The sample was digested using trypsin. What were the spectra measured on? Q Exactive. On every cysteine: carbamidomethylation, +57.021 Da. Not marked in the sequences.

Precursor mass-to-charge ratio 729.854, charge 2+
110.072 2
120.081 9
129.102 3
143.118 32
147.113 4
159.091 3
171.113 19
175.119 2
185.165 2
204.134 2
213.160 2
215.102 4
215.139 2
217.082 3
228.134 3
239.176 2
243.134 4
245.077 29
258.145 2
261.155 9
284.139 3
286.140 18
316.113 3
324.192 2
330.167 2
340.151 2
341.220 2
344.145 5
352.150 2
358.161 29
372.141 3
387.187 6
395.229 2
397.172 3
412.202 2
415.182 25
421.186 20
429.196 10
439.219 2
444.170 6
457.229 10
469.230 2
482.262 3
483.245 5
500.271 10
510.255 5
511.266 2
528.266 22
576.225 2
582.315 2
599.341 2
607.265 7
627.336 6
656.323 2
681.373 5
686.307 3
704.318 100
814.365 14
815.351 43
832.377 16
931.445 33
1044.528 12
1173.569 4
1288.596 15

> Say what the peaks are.
y(1) 147.11
y(2) 204.13
y(3) 261.16
y(4) 421.19
y(5) 607.27
y(6) 704.32
y(7) 832.38
y(8) 931.45
y(9) 1044.53
y(10) 1173.57
y(11) 1288.60
b(2) 171.11
b(3) 286.14
b(4) 415.18
b(5) 528.27
b(6) 627.34
y(1)-H2O 129.10
y(7)-NH3 815.35
b(4)-H2O 397.17
b(5)-H2O 510.26
a(2) 143.12
a(3) 258.15
a(4) 387.19
a(5) 500.27
a(6) 599.34
internal LV-CO 185.17
internal LV 213.16
internal VD 215.10
internal EL-CO 215.14
internal DE-CO 217.08
internal VQ 228.13
internal EL 243.13
internal DE 245.08
internal PW 284.14
internal DEL-H2O 340.15
internal LVQ 341.22
internal VDE 344.15
internal DEL 358.16
internal PWC 444.17
internal VDEL 457.23
internal VQPW 511.27
immonium W 159.09

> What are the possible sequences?
AVDELVQPWCGGK [0.99]